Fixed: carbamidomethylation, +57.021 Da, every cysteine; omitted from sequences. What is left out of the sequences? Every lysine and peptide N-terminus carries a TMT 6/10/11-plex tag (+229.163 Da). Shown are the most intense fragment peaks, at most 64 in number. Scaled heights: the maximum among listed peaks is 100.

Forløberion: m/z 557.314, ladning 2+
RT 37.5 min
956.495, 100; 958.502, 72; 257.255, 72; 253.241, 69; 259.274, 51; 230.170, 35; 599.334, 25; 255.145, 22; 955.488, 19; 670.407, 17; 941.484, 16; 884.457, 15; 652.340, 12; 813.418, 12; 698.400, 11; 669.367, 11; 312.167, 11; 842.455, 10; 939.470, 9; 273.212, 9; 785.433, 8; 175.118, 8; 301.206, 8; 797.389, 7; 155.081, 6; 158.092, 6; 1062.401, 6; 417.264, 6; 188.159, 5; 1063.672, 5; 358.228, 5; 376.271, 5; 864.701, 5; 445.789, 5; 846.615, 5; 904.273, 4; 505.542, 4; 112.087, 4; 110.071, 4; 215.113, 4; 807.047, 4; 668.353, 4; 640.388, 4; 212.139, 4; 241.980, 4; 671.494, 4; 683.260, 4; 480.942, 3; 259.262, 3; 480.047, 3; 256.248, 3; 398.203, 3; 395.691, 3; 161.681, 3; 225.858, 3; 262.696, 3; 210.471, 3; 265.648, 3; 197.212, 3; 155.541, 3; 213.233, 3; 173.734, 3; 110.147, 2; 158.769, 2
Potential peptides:
- AGSPGVSGPR (very strong, 99%)
Intensity explained: 28%; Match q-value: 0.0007; Source protein: Uncharacterized protein (MGAL_10B003274, A0A8B6EZW5); Organism: Mytilus galloprovincialis; Residues the ladder does not order: P4-G5
Explained peaks:
956.495, 100 (n/a); 958.502, 72 (n/a); 257.255, 72 (n/a); 253.241, 69 (n/a); 259.274, 51 (n/a); 230.170, 35 (intact tag); 599.334, 25 (b5); 255.145, 22 (y2-NH3); 955.488, 19 (n/a); 670.407, 17 (a6); 941.484, 16 (n/a); 884.457, 15 (n/a); 652.340, 12 (y7-NH3); 813.418, 12 (y9); 698.400, 11 (b6); 669.367, 11 (y7); 312.167, 11 (y3-NH3); 842.455, 10 (b8); 939.470, 9 (n/a); 273.212, 9 (a1); 785.433, 8 (b7); 175.118, 8 (y1); 301.206, 8 (b1); 797.389, 7 (n/a); 155.081, 6 (n/a); 158.092, 6 (y1-NH3); 1062.401, 6 (n/a); 417.264, 6 (a3); 188.159, 5 (n/a); 1063.672, 5 (n/a); 358.228, 5 (b2); 376.271, 5 (n/a); 864.701, 5 (n/a); 445.789, 5 (n/a); 846.615, 5 (n/a); 904.273, 4 (n/a); 505.542, 4 (n/a); 112.087, 4 (immonium R-NH3); 110.071, 4 (n/a); 215.113, 4 (n/a); 807.047, 4 (n/a); 668.353, 4 (n/a); 640.388, 4 (n/a); 212.139, 4 (n/a); 241.980, 4 (n/a); 671.494, 4 (n/a); 683.260, 4 (n/a); 480.942, 3 (n/a); 259.262, 3 (n/a); 480.047, 3 (n/a); 256.248, 3 (n/a); 398.203, 3 (int. PGVSG); 395.691, 3 (n/a); 161.681, 3 (n/a); 225.858, 3 (n/a); 262.696, 3 (n/a); 210.471, 3 (n/a); 265.648, 3 (n/a); 197.212, 3 (n/a); 155.541, 3 (n/a); 213.233, 3 (n/a); 173.734, 3 (n/a); 110.147, 2 (n/a); 158.769, 2 (n/a)

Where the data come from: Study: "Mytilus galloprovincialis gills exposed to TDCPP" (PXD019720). Biological source: Mytilus galloprovincialis. Recorded for this sample: run type: fraction series; material: gills; mixed conditions: control, solvent control (acetone) and TDCPP 10 µg/L at 7 and 28 days; extract: high pH reversed-phase peptide fraction; fraction: fraction 3. The protein sample was treated with trypsin for digestion. Which instrument? LTQ Orbitrap Elite.